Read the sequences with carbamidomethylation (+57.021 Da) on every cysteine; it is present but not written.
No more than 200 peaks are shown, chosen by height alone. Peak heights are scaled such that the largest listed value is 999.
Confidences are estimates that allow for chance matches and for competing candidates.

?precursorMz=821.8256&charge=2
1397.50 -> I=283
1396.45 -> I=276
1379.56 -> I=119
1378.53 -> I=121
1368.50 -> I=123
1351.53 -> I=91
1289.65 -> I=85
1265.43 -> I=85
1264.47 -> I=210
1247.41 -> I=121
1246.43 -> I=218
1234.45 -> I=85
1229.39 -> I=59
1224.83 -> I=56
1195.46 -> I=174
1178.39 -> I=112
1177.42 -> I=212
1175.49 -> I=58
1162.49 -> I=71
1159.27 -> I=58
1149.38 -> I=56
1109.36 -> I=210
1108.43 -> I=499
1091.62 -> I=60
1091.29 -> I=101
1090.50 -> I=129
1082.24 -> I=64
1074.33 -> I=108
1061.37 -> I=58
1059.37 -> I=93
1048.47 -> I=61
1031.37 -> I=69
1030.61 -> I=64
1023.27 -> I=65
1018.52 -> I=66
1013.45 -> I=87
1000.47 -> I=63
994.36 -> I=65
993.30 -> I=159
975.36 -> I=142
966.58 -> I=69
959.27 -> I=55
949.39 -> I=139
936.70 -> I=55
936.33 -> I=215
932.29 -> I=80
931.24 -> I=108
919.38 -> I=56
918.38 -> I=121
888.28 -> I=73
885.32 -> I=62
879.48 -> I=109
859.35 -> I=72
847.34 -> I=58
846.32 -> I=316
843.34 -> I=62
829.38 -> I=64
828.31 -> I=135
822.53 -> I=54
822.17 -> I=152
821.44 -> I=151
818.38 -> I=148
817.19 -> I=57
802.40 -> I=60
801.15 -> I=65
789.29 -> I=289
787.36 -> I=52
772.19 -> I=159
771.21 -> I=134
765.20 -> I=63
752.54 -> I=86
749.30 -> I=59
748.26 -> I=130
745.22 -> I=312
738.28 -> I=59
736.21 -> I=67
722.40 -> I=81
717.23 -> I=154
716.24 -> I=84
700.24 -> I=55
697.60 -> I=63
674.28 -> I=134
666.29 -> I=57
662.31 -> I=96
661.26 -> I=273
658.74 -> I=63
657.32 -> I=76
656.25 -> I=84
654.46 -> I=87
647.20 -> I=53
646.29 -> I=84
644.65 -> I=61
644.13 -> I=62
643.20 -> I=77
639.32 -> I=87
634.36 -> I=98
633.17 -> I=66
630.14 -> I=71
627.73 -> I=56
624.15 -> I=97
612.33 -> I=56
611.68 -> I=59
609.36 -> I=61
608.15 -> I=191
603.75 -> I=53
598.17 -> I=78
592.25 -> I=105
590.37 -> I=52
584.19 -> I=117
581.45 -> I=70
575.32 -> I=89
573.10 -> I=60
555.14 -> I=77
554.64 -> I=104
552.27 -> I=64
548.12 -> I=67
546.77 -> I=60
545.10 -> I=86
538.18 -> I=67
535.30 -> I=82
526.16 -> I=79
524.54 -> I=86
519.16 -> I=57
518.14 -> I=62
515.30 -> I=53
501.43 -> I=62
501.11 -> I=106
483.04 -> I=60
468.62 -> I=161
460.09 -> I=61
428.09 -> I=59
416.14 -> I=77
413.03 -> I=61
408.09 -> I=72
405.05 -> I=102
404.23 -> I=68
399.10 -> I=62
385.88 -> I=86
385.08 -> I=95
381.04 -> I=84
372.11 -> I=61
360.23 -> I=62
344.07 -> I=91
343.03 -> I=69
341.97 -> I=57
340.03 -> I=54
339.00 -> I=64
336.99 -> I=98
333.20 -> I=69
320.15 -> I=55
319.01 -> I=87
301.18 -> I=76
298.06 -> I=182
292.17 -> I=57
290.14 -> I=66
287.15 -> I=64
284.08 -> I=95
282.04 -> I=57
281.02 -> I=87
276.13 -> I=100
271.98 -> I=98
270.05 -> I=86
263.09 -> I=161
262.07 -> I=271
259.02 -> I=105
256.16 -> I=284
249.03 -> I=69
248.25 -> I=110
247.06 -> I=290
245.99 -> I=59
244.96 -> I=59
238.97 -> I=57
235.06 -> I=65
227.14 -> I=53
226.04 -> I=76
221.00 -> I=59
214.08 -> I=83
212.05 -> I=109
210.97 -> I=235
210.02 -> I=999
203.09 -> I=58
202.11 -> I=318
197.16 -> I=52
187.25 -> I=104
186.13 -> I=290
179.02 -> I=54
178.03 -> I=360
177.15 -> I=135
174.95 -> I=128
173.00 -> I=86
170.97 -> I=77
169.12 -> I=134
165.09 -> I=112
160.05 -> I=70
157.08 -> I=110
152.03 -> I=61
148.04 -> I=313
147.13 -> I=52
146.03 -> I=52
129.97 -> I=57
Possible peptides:
1) GDFQCHTFDSSNVE: 99%
PTMs: only the fixed ones
Cleavages seen: 9 of 13
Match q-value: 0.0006
Observed mass: 1641.637 Da
Order not fixed by the main ion series: G1-D2, Q4-C5, S10-N12
Peak labels:
148.04 y1
173.00 b2
247.06 y2
292.17 a3
320.15 b3
535.30 y5
608.15 b5
717.23 a6
745.22 b6
828.31 b7-H2O
829.38 b7-H2O iso1
846.32 b7
847.34 b7 iso1
975.36 b8-H2O
993.30 b8
994.36 b8 iso1
1108.43 b9
1109.36 b9 iso1
1177.42 b10-H2O or y10-H2O
1195.46 y10 or b10
1264.47 b11-H2O
1378.53 b12-H2O
1379.56 b12-H2O iso1
1396.45 b12
1397.50 b12 iso1

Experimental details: Digest: trypsin. MS2 fragmentation method: HCD. Fragment m/z values are accurate only to about 0.5.